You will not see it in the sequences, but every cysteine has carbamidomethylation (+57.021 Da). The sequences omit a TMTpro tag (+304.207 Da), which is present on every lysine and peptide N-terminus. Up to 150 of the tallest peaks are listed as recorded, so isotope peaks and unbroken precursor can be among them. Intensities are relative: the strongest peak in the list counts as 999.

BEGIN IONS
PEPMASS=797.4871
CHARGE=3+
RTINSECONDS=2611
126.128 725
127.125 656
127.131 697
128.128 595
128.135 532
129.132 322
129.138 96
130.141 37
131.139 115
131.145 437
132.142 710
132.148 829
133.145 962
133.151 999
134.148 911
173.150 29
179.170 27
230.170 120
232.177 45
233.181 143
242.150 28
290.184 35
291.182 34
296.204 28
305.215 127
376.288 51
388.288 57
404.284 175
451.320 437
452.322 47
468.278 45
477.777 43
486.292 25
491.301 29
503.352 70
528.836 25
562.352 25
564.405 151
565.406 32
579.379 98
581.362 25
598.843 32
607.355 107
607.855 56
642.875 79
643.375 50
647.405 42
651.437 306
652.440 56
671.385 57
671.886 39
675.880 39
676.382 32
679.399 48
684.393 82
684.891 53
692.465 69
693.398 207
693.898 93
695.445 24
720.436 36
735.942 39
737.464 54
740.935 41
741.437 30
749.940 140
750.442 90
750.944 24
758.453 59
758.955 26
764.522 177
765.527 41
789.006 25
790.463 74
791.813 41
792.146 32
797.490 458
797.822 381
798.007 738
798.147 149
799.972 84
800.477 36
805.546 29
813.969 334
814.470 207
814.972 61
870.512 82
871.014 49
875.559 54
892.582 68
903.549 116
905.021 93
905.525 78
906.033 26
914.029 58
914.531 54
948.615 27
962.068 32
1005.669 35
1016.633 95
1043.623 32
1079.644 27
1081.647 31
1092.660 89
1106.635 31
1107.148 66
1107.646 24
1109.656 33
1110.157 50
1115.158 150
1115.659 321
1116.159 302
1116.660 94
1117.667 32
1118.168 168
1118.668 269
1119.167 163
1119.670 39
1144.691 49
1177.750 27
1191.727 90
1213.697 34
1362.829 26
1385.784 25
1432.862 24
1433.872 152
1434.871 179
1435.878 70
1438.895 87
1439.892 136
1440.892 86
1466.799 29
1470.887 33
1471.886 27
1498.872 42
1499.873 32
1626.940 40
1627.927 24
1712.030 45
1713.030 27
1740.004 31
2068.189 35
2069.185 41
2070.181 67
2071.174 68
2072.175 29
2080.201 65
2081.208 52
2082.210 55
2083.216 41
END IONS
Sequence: YLRPHLEATLQLSLK
Assignment confidence: confident, 99%
PTMs: only the fixed ones
Monoisotopic mass: 2389.4342 Da
Error: +2.2 ppm
Bond coverage: 12 of 14
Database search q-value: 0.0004
Source protein: Importin-5 (IPO5, O00410)
Protein positions: 250-264
Protein's organism: Homo sapiens
Observed mass: 2389.439 Da
Residues whose order the peaks leave open: P4-H5, L6-E7
Interpreted peaks: [(126.128, "tag reporter"), (127.125, "tag reporter"), (127.131, "tag reporter"), (128.128, "tag reporter"), (128.135, "tag reporter"), (129.132, "tag reporter"), (129.138, "tag reporter"), (130.141, "tag reporter"), (131.139, "tag reporter"), (131.145, "tag reporter"), (132.142, "tag reporter"), (132.148, "tag reporter"), (133.145, "tag reporter"), (133.151, "tag reporter"), (134.148, "tag reporter"), (242.150, "int. LQ"), (305.215, "intact tag"), (451.320, "y1"), (452.322, "y1 isotope"), (468.278, "b1"), (477.777, "b5-NH3^2"), (486.292, "b5^2"), (564.405, "y2"), (565.406, "y2 isotope"), (581.362, "b2"), (598.843, "b7-NH3^2"), (607.355, "b7^2"), (607.855, "b7^2 isotope"), (642.875, "b8^2"), (643.375, "b8^2 isotope"), (651.437, "y3"), (652.440, "y3 isotope"), (684.393, "b9-H2O^2"), (684.891, "b9-H2O^2 isotope"), (693.398, "b9^2"), (693.898, "b9^2 isotope"), (720.436, "b3-NH3"), (737.464, "b3"), (740.935, "b10-H2O^2"), (741.437, "b10-H2O^2 isotope"), (749.940, "b10^2"), (750.442, "b10^2 isotope"), (750.944, "b10^2 2nd isotope"), (764.522, "y4"), (765.527, "y4 isotope"), (791.813, "precursor-NH3^3"), (792.146, "precursor-NH3^3 isotope"), (797.490, "precursor^3"), (797.822, "precursor^3 isotope"), (813.969, "b11^2"), (814.470, "b11^2 isotope"), (814.972, "b11^2 2nd isotope"), (870.512, "b12^2"), (871.014, "b12^2 isotope"), (875.559, "y5-NH3"), (892.582, "y5"), (905.021, "b13-H2O^2"), (905.525, "b13-H2O^2 isotope"), (906.033, "b13-H2O^2 2nd isotope"), (914.029, "b13^2"), (914.531, "b13^2 isotope"), (1005.669, "y6"), (1177.750, "y8"), (1213.697, "b7"), (1385.784, "b9"), (1470.887, "a10"), (1471.886, "a10 isotope"), (1498.872, "b10"), (1499.873, "b10 isotope"), (1626.940, "b11"), (1712.030, "a12"), (1713.030, "a12 isotope"), (1740.004, "b12")]

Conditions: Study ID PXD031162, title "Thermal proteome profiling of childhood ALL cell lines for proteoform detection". Source species: Homo sapiens. Thermal proteome profiling of 20 childhood B cell precursor acute lymphoblastic leukemia cell lines was used to detect functional proteoform groups from peptide melting curves and to link proteoform thermal stability to drug sensitivity. Each TMTpro 16-plex set combines eight heating temperatures (41–63 °C) of two cell lines and was deeply fractionated by HiRIEF before LC-MS/MS. Recorded for this sample: material: cells; health: childhood B cell precursor acute lymphoblastic leukemia; extract: soluble protein after heat treatment; fraction: 56. Digestion enzyme: trypsin. Data were collected with HCD fragmentation on Q Exactive HF.